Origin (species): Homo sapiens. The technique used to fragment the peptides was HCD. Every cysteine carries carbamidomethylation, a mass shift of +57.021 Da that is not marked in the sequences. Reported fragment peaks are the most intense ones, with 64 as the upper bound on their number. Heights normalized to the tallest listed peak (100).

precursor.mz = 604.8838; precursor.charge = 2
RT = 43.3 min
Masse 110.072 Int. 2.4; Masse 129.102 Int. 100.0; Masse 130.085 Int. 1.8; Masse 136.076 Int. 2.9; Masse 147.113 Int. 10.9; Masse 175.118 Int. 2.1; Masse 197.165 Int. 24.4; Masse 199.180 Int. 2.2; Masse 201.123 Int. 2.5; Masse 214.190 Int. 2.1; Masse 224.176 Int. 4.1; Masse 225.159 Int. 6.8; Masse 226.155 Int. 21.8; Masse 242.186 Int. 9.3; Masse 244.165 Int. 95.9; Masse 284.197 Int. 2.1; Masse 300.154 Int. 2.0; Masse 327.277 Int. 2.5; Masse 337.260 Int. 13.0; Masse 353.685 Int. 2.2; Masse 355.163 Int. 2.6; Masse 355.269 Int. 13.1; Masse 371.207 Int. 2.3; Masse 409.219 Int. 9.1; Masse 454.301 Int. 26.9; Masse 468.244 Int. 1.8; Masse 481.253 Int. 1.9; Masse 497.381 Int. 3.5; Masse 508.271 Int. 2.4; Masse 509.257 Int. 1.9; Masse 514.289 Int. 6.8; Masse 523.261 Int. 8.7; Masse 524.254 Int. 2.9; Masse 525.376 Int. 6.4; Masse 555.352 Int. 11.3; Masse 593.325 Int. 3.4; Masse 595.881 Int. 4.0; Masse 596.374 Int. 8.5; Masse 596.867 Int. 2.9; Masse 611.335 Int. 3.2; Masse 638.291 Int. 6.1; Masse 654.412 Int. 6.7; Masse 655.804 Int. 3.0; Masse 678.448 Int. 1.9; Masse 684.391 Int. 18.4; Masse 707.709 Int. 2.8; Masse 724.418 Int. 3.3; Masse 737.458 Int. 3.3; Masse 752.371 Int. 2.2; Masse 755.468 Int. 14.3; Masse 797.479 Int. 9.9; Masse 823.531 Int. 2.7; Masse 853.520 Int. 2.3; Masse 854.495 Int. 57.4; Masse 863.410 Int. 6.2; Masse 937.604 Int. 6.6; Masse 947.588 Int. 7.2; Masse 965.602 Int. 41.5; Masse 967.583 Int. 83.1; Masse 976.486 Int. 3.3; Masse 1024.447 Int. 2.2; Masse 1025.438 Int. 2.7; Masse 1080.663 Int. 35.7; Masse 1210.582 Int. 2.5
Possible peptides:
  KLLGIETPLPK (firm)
Chemical formula: C57H101N13O15; Mass error: -0.8 ppm; Explained intensity: 83%; Bond coverage: 9 of 10; Species: Homo sapiens; Residues whose order the peaks leave open: P8-L9
Fragment assignments: 129.102 (y(1)-H2O); 130.085 (y(1)-NH3); 147.113 (y(1)); 214.190 (a(2)); 224.176 (b(2)-H2O); 225.159 (b(2)-NH3); 226.155 (y(2)-H2O); 242.186 (b(2)); 244.165 (y(2)); 284.197 (internal LLG); 300.154 (internal GIE); 327.277 (a(3)); 337.260 (b(3)-H2O); 355.269 (b(3)); 454.301 (y(4)); 497.381 (a(5)); 525.376 (b(5)); 555.352 (y(5)); 595.881 (precursor-H2O 2+); 596.374 (precursor-NH3 2+); 654.412 (b(6)); 684.391 (y(6)); 737.458 (b(7)-H2O); 755.468 (b(7)); 797.479 (y(7)); 854.495 (y(8)); 937.604 (a(9)); 947.588 (b(9)-H2O); 965.602 (b(9)); 967.583 (y(9)); 1080.663 (y(10))